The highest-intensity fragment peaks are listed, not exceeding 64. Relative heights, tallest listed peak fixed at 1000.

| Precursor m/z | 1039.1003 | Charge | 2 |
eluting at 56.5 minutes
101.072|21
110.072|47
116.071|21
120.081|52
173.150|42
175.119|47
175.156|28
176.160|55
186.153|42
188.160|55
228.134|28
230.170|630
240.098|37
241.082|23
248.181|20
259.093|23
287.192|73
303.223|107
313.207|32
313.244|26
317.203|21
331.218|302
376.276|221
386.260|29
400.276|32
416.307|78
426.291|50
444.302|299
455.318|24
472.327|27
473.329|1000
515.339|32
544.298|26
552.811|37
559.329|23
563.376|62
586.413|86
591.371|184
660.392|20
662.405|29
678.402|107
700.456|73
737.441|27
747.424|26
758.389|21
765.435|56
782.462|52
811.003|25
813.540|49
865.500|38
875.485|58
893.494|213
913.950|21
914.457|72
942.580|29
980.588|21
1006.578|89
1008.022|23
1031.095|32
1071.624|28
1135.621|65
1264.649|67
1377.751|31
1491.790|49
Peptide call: [+229.1629]-TLFSSQIEELNLPK[+229.1629] (very strong, 99%)
Mods: a TMT 6/10/11-plex tag on the N-terminus and a TMT 6/10/11-plex tag on K14; Molecular formula: C89[13C]8H159N19[15N]2O28; Calculated mass: 2076.1873 Da; Precursor error: -0.6 ppm; Cleavages seen: 13 of 13; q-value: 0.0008; Protein: Serine (or cysteine) peptidase inhibitor, clade A, member 3K (Serpina3k, A0A0R4J0I1); Residues: 301-314; Neutral mass: 2076.186 Da
Assignments: 376.28: y1 | 473.33: y2 | 586.41: y3 | 700.46: y4 | 813.54: y5 | 942.58: y6 | 1071.62: y7 | 331.22: b1 | 444.30: b2 | 591.37: b3 | 678.40: b4 | 765.44: b5 | 893.49: b6 | 1006.58: b7 | 1135.62: b8 | 1377.75: b10 | 1491.79: b11 | 455.32: y2-H2O | 426.29: b2-H2O | 660.39: b4-H2O | 747.42: b5-H2O | 875.49: b6-H2O | 303.22: a1 | 416.31: a2 | 563.38: a3 | 737.44: a5 | 865.50: a6 | 228.13: internal LN | 241.08: internal EE-H2O | 259.09: internal EE | 101.07: imm. Q | 120.08: imm. F | 230.17: whole tag

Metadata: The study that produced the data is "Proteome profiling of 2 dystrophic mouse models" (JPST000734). Sampled organism(s): Mus musculus. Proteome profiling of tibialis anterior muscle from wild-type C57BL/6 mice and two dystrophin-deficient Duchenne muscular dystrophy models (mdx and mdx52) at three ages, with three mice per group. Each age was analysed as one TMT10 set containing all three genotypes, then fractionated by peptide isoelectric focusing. For digestion, trypsin was used. MS instrument: Q Exactive | fragmentation: HCD.